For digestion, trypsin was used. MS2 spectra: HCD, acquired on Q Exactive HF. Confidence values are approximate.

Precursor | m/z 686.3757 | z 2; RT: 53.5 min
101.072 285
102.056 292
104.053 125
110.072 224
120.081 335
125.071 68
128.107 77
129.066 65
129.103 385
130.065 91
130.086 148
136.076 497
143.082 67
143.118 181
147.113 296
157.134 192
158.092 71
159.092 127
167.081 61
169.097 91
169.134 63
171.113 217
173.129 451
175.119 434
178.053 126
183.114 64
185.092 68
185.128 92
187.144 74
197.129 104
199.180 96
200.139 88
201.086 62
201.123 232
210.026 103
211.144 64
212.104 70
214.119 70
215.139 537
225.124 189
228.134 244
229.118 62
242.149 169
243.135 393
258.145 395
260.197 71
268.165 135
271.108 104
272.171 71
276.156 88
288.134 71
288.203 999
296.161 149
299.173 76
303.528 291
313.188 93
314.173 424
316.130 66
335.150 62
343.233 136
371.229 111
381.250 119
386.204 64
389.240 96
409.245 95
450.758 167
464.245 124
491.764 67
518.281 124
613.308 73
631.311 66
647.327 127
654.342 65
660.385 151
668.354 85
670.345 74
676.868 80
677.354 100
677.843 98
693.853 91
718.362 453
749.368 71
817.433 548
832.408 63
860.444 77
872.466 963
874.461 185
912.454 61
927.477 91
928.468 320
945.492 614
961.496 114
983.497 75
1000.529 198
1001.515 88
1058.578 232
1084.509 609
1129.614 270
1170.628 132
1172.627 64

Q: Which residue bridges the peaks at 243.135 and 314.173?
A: Spacing 71.038 -> alanine (A), residue mass 71.037.

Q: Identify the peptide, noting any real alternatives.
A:
#1 ELAIQVAEEIEK: 99%

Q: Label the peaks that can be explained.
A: 101.072 is imm. Q; 102.056 is a1; 129.103 is y1-H2O; 130.086 is y1-NH3; 147.113 is y1; 215.139 is a2; 225.124 is b2-H2O; 243.135 is b2; 258.145 is y2-H2O; 276.156 is y2; 296.161 is b3-H2O; 299.173 is internal QVA; 313.188 is internal AIQ; 314.173 is b3; 371.229 is y3-H2O; 389.240 is y3; 409.245 is b4-H2O; 464.245 is y8-H2O²⁺; 518.281 is y4; 647.327 is y5; 718.362 is y6; 817.433 is y7; 927.477 is y8-H2O; 928.468 is y8-NH3; 945.492 is y8; 1058.578 is y9; 1129.614 is y10

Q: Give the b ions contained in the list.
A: b2 and b3.

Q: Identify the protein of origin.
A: DEAD/DEAH box helicase (KB449_08100, A0ABT6TF54, Cohnella hashimotonis), residues 81 to 92.